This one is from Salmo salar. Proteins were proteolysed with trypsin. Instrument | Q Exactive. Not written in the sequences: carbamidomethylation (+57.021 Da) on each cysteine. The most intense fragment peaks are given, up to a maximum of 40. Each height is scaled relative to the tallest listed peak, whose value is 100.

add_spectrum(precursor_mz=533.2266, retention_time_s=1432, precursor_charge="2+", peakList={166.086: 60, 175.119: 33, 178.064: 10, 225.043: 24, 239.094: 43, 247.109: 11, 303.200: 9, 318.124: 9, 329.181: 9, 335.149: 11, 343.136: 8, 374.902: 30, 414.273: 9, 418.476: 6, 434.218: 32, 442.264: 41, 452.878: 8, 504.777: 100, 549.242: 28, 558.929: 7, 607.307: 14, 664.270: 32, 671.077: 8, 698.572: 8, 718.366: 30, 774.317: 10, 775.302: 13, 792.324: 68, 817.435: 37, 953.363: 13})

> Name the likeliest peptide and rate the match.
LCQDDVCR
Estimated confidence: 0.99

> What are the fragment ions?
175.119 is y1, 335.149 is y2, 434.218 is y3, 549.242 is y4, 664.270 is y5, 792.324 is y6, 318.124 is y2-NH3, 774.317 is y6-H2O, 775.302 is y6-NH3

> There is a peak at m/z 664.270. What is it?
Peak m/z 664.270 -> y5: the last 5 residues (DDVCR), charge 1+.

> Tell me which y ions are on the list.
y1, y2, y3, y4, y5 and y6.